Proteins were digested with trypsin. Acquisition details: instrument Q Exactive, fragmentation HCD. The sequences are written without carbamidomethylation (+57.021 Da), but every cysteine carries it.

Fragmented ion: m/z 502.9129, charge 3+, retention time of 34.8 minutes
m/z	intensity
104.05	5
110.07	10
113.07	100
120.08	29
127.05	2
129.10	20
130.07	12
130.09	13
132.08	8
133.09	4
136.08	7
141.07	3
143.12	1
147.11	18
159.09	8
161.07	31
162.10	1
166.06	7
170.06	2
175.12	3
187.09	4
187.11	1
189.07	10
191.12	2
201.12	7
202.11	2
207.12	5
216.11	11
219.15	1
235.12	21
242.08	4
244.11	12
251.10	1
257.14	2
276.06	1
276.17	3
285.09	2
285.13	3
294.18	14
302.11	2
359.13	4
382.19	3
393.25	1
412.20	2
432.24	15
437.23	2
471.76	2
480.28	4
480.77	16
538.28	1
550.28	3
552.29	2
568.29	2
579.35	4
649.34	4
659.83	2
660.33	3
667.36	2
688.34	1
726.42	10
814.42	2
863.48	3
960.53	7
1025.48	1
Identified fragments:
- 147.11: y1+ +K
- 294.18: y2+ +F
- 393.25: y3+ +V
- 480.28: y4+ +S
- 579.35: y5+ +V
- 726.42: y6+ +F
- 863.48: y7+ +H
- 432.24: y7++
- 960.53: y8+ +P
- 480.77: y8++
- 538.28: y9++ +D
- 659.83: y11++ +GW
- 189.07: b2+ +GM
- 129.10: y1-H2O+
- 130.09: y1-NH3+
- 276.17: y2-H2O+
- 471.76: y8-H2O++
- 161.07: a2+
- 187.11: int(VS)
- 207.12: int(PH-CO)
- 216.11: int(GW-CO)
- 235.12: int(PH)
- 244.11: int(GW)
- 257.14: int(HF-CO)
- 285.13: int(HF)
- 302.11: int(WD)
- 359.13: int(GWD)
- 382.19: int(PHF)
- 568.29: int(PHFVS)
- 667.36: int(PHFVSV)
- 104.05: M immonium
- 110.07: H immonium
- 120.08: F immonium
- 159.09: W immonium
- 660.33: y11++ 13C
Candidate: GMGWDPHFVSVFK [near certain, 99%]
PTMs: none
Formula: C72H99N17O17S
Monoisotopic mass: 1505.7126 Da
Mass error: +2.9 ppm
Order taken from the database: G1-M2, G3-W4